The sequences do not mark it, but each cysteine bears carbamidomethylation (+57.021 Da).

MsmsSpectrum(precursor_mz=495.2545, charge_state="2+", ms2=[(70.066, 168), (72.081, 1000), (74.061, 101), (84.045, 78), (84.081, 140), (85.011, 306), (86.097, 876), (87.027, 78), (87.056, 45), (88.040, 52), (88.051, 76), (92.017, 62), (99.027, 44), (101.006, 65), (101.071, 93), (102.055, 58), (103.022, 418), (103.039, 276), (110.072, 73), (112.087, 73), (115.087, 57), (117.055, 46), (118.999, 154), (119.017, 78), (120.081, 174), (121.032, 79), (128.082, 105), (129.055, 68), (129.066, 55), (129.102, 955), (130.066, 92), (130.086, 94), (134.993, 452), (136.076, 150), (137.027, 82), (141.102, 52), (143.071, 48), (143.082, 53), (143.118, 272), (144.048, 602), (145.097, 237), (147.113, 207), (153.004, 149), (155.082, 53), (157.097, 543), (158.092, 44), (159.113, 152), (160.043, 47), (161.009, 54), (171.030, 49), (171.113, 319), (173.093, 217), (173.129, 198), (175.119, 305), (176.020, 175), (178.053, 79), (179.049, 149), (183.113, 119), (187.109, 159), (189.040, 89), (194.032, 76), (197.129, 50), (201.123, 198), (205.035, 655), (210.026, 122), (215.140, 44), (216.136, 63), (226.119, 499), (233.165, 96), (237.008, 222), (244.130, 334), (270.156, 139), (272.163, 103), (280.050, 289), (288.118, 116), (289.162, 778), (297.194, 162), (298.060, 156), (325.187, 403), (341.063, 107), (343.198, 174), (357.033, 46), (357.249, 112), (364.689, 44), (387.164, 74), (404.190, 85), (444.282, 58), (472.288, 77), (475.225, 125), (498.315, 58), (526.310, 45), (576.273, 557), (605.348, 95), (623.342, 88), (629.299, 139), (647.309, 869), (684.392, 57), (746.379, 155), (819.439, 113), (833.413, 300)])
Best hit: [Carbamyl]-LSVATADNR [90%]
PTMs: carbamylation on the N-terminus
Elemental formula: C39H68N14O16
Theoretical neutral mass: 988.4938 Da
Error: +0.7 ppm
Bond coverage: 8 of 8
From protein: Elongation factor 3A (YEF3, P16521)
Species: Saccharomyces cerevisiae
Order taken from the database: none
Peak annotations: 72.081: imm(V), 129.102: a1, 86.097: imm(L/I), 647.309: y6, 289.162: y2, 576.273: y5, 157.097: b1, 226.119: b2-H2O, 325.187: b3-H2O, 244.130: b2, 171.113: internal-VA, 175.119: y1, 833.413: y8, 143.118: internal-VA-CO, 145.097: internal-AT-CO, 173.093: internal-AT, 343.198: b3, 187.109: internal-SV, 746.379: y7, 159.113: internal-SV-CO, 629.299: y6-H2O, 475.225: y4, 288.118: internal-TAD, 272.163: internal-VAT, 74.061: imm(T), 404.190: y3, 387.164: y3-NH3, 112.087: imm(R-NH3), 216.136: a2, 155.082: internal-AT-H2O, 88.040: imm(D), 87.056: imm(N), 364.689: y7-H2O++, 158.092: y1-NH3

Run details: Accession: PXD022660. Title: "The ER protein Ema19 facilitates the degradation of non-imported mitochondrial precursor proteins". The study's record names Chlamydomonas reinhardtii and Saccharomyces cerevisiae. Proteins were cut into peptides with trypsin. The data come from Q Exactive HF. Processing: isotope clusters collapsed and converted to charge 1; other peaks left as measured.